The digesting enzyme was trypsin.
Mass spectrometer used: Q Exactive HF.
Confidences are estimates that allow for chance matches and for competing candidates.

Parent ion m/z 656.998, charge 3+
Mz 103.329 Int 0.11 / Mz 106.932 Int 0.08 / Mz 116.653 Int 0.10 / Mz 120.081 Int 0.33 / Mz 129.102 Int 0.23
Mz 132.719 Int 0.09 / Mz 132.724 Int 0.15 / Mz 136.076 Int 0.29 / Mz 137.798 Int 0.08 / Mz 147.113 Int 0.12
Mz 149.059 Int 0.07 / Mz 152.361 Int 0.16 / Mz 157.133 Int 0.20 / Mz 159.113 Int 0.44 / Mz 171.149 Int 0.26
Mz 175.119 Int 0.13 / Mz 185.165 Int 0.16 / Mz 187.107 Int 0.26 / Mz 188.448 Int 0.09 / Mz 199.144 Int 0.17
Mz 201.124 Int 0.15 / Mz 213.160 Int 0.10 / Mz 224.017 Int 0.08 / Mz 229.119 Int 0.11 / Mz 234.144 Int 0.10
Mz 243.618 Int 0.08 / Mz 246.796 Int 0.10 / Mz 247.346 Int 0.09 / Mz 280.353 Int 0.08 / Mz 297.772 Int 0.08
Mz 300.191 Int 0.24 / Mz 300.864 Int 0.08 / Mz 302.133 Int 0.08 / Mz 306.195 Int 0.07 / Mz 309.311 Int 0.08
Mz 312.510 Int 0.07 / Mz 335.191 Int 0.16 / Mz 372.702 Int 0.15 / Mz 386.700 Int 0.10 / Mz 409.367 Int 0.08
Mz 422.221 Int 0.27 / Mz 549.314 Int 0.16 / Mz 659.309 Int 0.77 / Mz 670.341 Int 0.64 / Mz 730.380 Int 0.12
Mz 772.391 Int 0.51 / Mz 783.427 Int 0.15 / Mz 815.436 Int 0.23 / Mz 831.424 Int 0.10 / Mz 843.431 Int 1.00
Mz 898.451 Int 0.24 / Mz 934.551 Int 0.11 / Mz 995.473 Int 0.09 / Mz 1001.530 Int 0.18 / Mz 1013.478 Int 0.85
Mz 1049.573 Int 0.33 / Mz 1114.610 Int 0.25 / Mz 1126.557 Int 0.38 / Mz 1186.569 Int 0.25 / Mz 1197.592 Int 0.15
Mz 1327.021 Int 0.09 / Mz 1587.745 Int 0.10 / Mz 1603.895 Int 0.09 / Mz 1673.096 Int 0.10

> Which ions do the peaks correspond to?
mz,ion
147.113,y1
234.144,y2
335.191,y3
422.221,y4
670.341,y6
783.427,y7
898.451,y8
1013.478,y9
1126.557,y10
1197.592,y11
659.309,b7
772.391,b8
386.700,b8^2
843.431,b9
1186.569,b12
129.102,y1-H2O
995.473,y9-H2O
815.436,a9
159.113,int(SV-CO)
187.107,int(SV)
201.124,int(DI-CO)
229.119,int(DI)
120.081,imm. F

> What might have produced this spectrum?
GRSVSGDIAIDDITFSTSK (confident, 99%)

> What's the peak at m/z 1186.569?
m/z 1186.569 is assigned as b12, that is, the first 12 residues (GRSVSGDIAIDD), charge 1+.

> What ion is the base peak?
Ion: b9. m/z: 843.431. Corresponds to the first 9 residues (GRSVSGDIA), charge 1+.

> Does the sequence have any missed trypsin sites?
After R2; 1 in total.

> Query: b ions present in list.
b7, b8, b9 and b12.